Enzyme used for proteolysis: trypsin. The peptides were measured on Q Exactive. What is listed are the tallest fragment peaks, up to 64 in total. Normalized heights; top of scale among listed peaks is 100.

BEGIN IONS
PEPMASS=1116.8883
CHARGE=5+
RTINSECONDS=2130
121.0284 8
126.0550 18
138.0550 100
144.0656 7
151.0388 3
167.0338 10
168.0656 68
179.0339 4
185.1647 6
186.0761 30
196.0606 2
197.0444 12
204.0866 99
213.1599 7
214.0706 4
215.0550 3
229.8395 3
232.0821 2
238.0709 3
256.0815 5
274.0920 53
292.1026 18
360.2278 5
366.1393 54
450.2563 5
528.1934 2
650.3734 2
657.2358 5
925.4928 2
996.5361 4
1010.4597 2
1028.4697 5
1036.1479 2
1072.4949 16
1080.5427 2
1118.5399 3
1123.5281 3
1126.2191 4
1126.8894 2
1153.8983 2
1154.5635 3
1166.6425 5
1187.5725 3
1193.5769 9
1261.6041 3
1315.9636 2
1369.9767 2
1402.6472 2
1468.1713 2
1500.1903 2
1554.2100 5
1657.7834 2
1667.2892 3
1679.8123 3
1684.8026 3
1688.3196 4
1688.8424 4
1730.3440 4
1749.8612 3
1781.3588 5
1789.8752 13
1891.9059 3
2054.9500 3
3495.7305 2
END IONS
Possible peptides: {"VIFITANEANHNSN(HexNAc4Hex5NeuAc2)TTTDEHGLAQFSITTTK": "very likely, 90%"}
Molecular formula: C229H363N47O113 | Error: -0.9 ppm | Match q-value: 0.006 | Taxon: Bos taurus | Measured neutral mass: 5579.405 Da
Assigned peaks: HexNAc fragment (138.0550); HexNAc fragment (144.0656); HexNAc-2H2O (168.0656); a2 (185.1647); HexNAc-H2O (186.0761); HexNAc (204.0866); b2 (213.1599); NeuAc-H2O (274.0920); NeuAc (292.1026); b3 (360.2278); HexHexNAc (366.1393); y4 (450.2563); Hex2HexNAc (528.1934); y6 (650.3734); HexHexNAcNeuAc (657.2358); y8 (925.4928); y9 (996.5361); b19-NH3 2+ (1028.4697); y11 (1166.6425); y28-NH3 2+ (1500.1903); Y0 2+ (1688.3196); y16 (1749.8612); Y1 2+ (1789.8752); b19-H2O (2054.9500)